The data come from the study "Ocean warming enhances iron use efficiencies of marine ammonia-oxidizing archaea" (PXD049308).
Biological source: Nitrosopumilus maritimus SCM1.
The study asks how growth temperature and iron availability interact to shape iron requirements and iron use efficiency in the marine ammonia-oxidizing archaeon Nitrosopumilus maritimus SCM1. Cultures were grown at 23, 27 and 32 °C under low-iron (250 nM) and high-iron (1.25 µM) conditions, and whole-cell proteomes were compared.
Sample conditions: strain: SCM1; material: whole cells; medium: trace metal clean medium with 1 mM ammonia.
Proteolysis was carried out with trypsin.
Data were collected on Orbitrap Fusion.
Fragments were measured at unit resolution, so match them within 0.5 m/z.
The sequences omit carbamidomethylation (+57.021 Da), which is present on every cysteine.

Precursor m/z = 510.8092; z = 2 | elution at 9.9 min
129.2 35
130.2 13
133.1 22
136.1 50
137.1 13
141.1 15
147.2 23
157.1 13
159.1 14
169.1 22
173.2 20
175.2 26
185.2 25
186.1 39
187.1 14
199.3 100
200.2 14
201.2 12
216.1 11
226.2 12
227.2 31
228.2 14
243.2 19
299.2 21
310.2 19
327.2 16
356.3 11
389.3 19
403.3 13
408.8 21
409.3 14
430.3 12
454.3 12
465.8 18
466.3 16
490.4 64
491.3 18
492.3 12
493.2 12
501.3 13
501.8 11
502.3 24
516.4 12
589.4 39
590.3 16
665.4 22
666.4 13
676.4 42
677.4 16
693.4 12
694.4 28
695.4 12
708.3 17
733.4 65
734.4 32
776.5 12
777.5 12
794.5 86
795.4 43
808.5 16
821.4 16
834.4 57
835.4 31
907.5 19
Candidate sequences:
#1 LIEYINKK [0.99]
Modified residues: none | Formula: C48H81N11O13 | Monoisotopic mass: 1019.6015 Da | Error: +2.3 ppm | Intensity explained: 34% | Bond coverage: 6 of 7 | Protein: Argininosuccinate synthase (argG, A9A1K3) | Residues: 236-243 | Observed mass: 1019.604 Da | Stretches of unproven order: N6-K7
Fragment annotation:
y1-18	129.2
immonium Y	136.1
y1	147.2
a2	199.3
b2	227.2
b3	356.3
y3	389.3
y7^2	454.3
b4-18	501.3
precursor-18^2	501.8
y4	502.3
y5	665.4
y5 isotope	666.4
y6-18	776.5
y6	794.5
y6 isotope	795.4
y7	907.5